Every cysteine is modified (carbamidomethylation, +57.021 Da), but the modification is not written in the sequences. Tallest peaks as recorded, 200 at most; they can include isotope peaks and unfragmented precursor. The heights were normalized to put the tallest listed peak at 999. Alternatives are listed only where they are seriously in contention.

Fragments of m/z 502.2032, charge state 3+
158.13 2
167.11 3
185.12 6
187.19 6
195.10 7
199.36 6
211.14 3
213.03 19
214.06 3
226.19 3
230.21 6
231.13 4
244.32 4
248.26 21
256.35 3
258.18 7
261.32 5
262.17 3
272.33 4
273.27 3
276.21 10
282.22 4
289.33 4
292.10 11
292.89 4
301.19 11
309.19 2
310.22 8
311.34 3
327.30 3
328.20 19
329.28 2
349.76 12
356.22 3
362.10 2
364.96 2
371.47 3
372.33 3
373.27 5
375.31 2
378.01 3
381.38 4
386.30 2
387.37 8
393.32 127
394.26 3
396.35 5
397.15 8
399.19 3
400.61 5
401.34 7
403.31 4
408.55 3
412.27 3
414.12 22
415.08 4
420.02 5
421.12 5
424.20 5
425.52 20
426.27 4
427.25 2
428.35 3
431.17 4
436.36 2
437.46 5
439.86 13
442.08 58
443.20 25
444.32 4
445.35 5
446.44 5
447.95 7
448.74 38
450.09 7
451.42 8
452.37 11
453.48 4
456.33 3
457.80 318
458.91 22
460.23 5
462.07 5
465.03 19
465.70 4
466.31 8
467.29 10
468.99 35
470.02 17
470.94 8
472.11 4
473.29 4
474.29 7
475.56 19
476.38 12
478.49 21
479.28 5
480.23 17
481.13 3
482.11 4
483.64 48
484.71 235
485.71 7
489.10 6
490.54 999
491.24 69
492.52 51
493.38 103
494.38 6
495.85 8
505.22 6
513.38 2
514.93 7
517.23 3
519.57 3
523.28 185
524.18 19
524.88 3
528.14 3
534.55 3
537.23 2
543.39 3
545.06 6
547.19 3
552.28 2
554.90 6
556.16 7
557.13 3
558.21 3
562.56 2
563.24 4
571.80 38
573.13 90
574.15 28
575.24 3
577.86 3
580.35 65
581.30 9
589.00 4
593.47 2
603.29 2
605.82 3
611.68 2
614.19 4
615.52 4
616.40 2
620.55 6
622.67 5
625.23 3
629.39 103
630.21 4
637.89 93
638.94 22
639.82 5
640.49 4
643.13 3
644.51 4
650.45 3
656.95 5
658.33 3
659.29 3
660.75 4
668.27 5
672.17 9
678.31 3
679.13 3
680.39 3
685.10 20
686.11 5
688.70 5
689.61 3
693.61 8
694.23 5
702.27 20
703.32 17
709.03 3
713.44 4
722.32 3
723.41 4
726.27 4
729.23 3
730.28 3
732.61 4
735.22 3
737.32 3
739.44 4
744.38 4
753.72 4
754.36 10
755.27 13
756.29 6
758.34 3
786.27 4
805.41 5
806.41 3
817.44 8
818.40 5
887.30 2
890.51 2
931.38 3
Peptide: ETDNMESDANHNK
Confidence: 0.99
Modified residues: none; Precursor error: -1.2 ppm; Matched intensity: 26%; Measured neutral mass: 1503.588 Da; Order not fixed by the main ion series: E1-T2, S7-K13
Ion assignments:
393.32 → y7++
457.80 → y8++
523.28 → y9++
580.35 → y10++
637.89 → y11++
448.74 → y8-H2O++
442.08 → b4-H2O+
573.13 → b5-H2O+

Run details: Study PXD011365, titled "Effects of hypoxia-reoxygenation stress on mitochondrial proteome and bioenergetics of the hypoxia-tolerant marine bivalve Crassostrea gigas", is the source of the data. The biological material was derived from Magallana gigas. Experimental condition: material: gill mitochondria; extract: phosphoprotein-enriched mitochondrial proteins. Peptides were generated by digestion with trypsin. Fragmentation = CID. Fragments were measured at unit resolution, so match them within 0.5 m/z.